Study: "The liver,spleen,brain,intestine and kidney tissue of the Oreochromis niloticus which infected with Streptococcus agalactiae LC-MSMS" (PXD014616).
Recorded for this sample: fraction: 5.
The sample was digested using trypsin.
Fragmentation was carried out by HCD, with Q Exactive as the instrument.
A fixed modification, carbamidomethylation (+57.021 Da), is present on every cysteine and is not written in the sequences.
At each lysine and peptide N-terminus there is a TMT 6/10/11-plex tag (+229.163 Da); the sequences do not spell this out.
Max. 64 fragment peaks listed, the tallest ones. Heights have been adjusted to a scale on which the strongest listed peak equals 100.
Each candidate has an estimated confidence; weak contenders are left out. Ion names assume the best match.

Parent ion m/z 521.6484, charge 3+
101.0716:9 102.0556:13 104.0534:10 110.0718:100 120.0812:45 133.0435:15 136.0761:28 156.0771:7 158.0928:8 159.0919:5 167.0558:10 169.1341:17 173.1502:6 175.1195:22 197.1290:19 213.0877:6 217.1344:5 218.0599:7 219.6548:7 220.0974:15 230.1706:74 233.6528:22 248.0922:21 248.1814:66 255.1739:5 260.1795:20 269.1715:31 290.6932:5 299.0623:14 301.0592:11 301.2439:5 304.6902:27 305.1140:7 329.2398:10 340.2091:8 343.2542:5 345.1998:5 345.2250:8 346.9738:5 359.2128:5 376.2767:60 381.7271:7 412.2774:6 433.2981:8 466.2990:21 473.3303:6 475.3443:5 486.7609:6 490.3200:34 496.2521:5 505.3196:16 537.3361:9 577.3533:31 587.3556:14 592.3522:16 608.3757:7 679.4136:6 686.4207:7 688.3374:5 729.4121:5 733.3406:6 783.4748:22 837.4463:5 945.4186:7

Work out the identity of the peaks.
y1 +R = 175.1195, y3 +GI = 345.2250, y5 +LE = 587.3556, y6 +V = 686.4207, y7 +P = 783.4748, b1 +V = 329.2398, b2 +H = 466.2990, b2(2+) = 233.6528, b3 +A = 537.3361, b3(2+) = 269.1715, b4 +A = 608.3757, b4(2+) = 304.6902, b5 +A = 679.4136, b5(2+) = 340.2091, y1-17 = 158.0928, b6-18(2+) = 381.7271, a1 = 301.2439, E immonium = 102.0556, H immonium = 110.0718, whole tag = 230.1706

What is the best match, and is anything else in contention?
VHAAATPVLEGIR
Confidence in the match: 99%

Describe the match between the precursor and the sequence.
The calculated m/z comes out at 521.6454, for an error of +5.8 ppm.

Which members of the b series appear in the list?
b1, b2, b3, b4 and b5.